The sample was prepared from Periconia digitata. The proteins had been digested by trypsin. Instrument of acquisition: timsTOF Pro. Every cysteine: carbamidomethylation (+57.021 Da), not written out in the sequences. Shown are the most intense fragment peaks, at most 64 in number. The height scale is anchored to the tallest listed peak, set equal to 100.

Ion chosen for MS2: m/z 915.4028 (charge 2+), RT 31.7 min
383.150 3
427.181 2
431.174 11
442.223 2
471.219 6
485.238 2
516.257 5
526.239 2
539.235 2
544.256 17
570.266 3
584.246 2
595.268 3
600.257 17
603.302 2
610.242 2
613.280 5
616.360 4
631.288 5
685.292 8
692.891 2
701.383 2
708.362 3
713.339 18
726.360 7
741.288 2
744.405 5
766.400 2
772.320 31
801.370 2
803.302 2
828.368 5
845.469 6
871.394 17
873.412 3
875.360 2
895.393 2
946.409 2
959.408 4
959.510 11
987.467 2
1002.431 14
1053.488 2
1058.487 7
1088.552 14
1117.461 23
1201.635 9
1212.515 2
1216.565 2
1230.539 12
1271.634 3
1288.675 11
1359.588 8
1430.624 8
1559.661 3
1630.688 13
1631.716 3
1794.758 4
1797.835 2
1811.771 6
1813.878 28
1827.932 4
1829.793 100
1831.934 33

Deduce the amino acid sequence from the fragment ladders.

Precursor m/z 915.4028, charge 2+, neutral mass 1828.791 Da.

In the y series, reading runs from the C-terminus and begins at water plus a proton (19.018):
y 570.266: +551.248 = residues not identified by this step
y 685.292: +115.026 = D
y 772.320: +87.028 = S
y 871.394: +99.074 = V
y 1002.431: +131.037 = M
y 1117.461: +115.030 = D
y 1230.539: +113.078 = L/I
y 1359.588: +129.049 = E
y 1430.624: +71.036 = A
y 1559.661: +129.037 = E
y 1630.688: +71.027 = A
Final y -> MH+: 199.11 = a mass that would fit A + Q

From the N-terminus, the b series, with one proton (1.007) as its origin:
b 471.219: +470.212 = residues not identified by this step
b 600.257: +129.038 = E
b 713.339: +113.082 = L/I
b 828.368: +115.029 = D
b 959.408: +131.040 = M
b 1058.487: +99.079 = V

These singly charged ions give only part of the sequence: <gap 199.11>AEAELDMVSD<gap 551.248>. Any L could be I.

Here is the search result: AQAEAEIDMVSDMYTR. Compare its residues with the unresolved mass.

- AQ: calculated 199.096, observed 199.11
- MYTR: calculated 551.253, observed 551.248
Its calculated mass is 1828.797 Da, and the precursor gives 1828.791.

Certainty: high
Marked peaks: 383.15 b4-NH3+, 471.22 b5+, 570.27 y4+, 600.26 b6+, 685.29 y5+, 713.34 b7+, 772.32 y6+, 828.37 b8+, 871.39 y7+, 959.41 b9+, 1002.43 y8+, 1058.49 b10+, 1117.46 y9+, 1212.52 y10-H2O+, 1230.54 y10+, 1359.59 y11+, 1430.62 y12+, 1559.66 y13+, 1630.69 y14+, 1829.79 precursor+